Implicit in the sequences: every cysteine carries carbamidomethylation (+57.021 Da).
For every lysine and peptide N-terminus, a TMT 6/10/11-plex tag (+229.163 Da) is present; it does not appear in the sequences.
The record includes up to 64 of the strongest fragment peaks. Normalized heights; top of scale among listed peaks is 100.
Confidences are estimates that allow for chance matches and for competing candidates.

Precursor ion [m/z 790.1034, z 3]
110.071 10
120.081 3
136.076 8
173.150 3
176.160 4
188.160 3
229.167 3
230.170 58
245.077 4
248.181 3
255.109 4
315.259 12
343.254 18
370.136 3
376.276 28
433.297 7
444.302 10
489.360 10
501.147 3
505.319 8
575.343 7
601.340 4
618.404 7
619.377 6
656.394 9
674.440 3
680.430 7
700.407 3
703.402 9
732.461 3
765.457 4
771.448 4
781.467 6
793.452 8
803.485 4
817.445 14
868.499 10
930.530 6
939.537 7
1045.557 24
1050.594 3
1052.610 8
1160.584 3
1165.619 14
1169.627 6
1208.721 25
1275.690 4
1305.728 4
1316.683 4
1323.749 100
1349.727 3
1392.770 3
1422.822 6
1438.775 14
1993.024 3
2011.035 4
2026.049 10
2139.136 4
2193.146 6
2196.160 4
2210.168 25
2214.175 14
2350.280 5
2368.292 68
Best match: ITMQNLN(+0.98)DRLASYLEK (confidence 99%)
Theoretical neutral mass: 2367.2874 Da; Precursor error: +0.4 ppm; Backbone bonds with an ion: 15 of 15; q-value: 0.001; Measured neutral mass: 2367.288 Da
Peak assignments:
376.28,y1
505.32,y2
618.40,y3
781.47,y4
868.50,y5
939.54,y6
1052.61,y7
1208.72,y8
1323.75,y9
1438.78,y10
2026.05,y15
343.25,b1
444.30,b2
575.34,b3
703.40,b4
817.45,b5
930.53,b6
1045.56,b7
1160.58,b8
1316.68,b9
1993.02,b15
1305.73,y9-18
315.26,a1
2368.29,precursor
136.08,imm Y
230.17,whole tag

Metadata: The sample was sourced from Homo sapiens. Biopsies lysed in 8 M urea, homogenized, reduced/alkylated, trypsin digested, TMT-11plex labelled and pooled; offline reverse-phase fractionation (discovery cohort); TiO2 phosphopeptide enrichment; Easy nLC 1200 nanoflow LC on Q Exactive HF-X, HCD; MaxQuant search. Sample details: material: esophageal biopsy; multiplexed: Barrett's esophagus, paired adjacent normal and non-Barrett's control biopsies. Digestion enzyme: trypsin. What were the spectra measured on? Q Exactive HF-X. Where isotope peaks gave a fragment's charge, it was converted to its singly charged m/z.